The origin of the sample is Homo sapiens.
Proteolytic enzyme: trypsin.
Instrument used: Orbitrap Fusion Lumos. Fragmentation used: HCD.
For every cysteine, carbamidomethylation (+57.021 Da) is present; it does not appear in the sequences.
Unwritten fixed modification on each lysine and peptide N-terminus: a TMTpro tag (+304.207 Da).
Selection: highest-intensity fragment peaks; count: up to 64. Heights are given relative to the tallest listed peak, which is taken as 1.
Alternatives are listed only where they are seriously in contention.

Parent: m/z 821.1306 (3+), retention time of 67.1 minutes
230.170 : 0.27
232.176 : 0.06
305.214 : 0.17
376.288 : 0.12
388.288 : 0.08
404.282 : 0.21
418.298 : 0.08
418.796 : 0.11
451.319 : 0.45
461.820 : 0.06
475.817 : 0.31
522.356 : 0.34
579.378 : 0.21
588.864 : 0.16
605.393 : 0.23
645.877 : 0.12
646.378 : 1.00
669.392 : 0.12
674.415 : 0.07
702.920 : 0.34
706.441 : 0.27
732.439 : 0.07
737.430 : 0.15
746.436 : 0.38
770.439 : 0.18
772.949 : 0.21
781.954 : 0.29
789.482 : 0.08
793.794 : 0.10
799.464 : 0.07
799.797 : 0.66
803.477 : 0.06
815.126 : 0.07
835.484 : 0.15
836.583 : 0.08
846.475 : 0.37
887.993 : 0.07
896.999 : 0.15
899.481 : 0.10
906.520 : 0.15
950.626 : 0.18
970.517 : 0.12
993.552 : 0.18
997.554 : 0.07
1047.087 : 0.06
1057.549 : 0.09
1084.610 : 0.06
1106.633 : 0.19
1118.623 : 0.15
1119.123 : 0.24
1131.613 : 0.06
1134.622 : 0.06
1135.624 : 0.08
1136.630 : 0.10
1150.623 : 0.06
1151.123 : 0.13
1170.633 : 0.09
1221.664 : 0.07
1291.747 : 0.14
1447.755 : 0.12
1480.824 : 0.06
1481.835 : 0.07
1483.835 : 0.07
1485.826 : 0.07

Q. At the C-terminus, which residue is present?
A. Lysine [K].

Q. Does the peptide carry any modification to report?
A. Yes, list oxidation on M12.

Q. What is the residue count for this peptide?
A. Length: 14 residues.

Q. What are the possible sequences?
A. VKNPEDLSAETM(ox)AK (99%)

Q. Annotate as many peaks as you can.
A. y1 (451.319) | y2 (522.356) | y3 (669.392) | y4 (770.439) | y5 (899.481) | y6 (970.517) | y7 (1057.549) | y8 (1170.633) | b1 (404.282) | b2 (836.583) | b2^2 (418.796) | b3 (950.626) | b3^2 (475.817) | b5^2 (588.864) | b6 (1291.747) | b6^2 (646.378) | b7^2 (702.920) | b8^2 (746.436) | b9^2 (781.954) | b10^2 (846.475) | b11^2 (896.999) | y3-CH4SO (605.393) | y4-CH4SO (706.441) | y5-CH4SO (835.484) | y6-CH4SO (906.520) | y7-CH4SO (993.552) | y8-CH4SO (1106.633) | y9-CH4SO (1221.664) | y11-CH4SO (1447.755) | b8-H2O^2 (737.430) | b9-H2O^2 (772.949) | b11-H2O^2 (887.993) | a1 (376.288) | prec-CH4SO^3 (799.797) | prec-H2O^3 (815.126) | whole tag (305.214)